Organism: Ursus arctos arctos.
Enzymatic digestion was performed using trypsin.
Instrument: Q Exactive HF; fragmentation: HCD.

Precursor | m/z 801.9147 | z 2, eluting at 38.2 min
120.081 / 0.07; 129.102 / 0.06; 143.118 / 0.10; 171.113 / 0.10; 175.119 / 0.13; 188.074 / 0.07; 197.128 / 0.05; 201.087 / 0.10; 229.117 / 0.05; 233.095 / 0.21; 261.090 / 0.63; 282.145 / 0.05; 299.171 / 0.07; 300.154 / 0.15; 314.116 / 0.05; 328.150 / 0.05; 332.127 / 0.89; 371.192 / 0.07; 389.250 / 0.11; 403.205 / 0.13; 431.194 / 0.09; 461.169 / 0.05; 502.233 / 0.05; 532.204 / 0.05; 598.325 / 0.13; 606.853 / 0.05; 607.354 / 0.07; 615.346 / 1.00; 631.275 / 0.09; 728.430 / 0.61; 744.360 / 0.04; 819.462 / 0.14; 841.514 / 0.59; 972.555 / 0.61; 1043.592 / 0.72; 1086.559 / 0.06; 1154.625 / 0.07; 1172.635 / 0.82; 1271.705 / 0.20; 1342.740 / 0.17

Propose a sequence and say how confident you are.
MEAVEAMLLPETLR
Chance of being right: 99%

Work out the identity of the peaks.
{"143.12": "int. AV-CO", "171.11": "int. AV", "175.12": "y1", "201.09": "int. EA", "229.12": "int. VE", "233.10": "a2", "261.09": "b2", "282.15": "int. EAV-H2O", "300.15": "int. EAV", "314.12": "b3-H2O", "328.15": "int. PET", "332.13": "b3", "371.19": "int. AVEA", "389.25": "y3", "431.19": "b4", "598.33": "y5-NH3", "615.35": "y5", "631.28": "b6", "728.43": "y6", "841.51": "y7", "972.56": "y8", "1043.59": "y9", "1154.63": "y10-H2O", "1172.64": "y10", "1271.71": "y11", "1342.74": "y12"}

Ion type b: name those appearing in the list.
b2, b3, b4 and b6.

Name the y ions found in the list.
y1, y3, y5, y6, y7, y8, y9, y10, y11 and y12.